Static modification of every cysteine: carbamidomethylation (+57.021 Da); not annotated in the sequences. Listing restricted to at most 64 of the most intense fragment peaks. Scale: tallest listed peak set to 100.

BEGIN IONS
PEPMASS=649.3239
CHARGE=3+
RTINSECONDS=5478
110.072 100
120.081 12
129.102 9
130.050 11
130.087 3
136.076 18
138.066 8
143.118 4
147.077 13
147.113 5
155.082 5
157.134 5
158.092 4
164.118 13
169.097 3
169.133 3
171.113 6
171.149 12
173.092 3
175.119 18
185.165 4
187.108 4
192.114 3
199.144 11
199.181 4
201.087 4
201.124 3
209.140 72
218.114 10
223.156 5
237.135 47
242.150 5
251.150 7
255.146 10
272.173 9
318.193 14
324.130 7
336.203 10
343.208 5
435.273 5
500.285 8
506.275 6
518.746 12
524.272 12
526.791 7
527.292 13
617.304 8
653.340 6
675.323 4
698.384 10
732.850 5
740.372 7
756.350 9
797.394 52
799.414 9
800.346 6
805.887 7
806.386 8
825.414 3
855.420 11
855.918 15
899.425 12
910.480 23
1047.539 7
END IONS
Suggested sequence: HVVVYDGEHLGSFYAPR
Probability: 99%
Mods: none
Theoretical neutral mass: 1944.9482 Da
Error: +0.8 ppm
Share of listed intensity explained: 76%
From protein: Thiosulfate sulfurtransferase (TST, Q16762)
Position in protein: 95-111
Species: Homo sapiens
Measured neutral mass: 1944.950 Da
Residues the ladder does not order: H1-V2, Y5-D6, G7-E8
Fragment ions: Imm-H = 110.072, Imm-F = 120.081, Imm-Y = 136.076, LG-CO internal = 143.118, y1-NH3 = 158.092, AP internal = 169.097, LG internal = 171.113, VV-CO internal = 171.149, y1 = 175.119, VV internal = 199.144, a2 = 209.140, HL-CO internal = 223.156, b2 = 237.135, HL internal = 251.150, y2-NH3 = 255.146, y2 = 272.173, b3-H2O = 318.193, GEH internal = 324.130, b3 = 336.203, y3 = 343.208, b4 = 435.273, y4 = 506.275, b9²⁺ = 518.746, y9²⁺ = 524.272, y11²⁺ = 617.304, y5 = 653.340, y6 = 740.372, y13²⁺ = 756.350, y7 = 797.394, y14²⁺ = 805.887, y14²⁺ 13C = 806.386, y15²⁺ = 855.420, y15²⁺ 13C = 855.918, b8 = 899.425, y8 = 910.480, y9 = 1047.539

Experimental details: The sample comes from Homo sapiens. Fragmentation = HCD.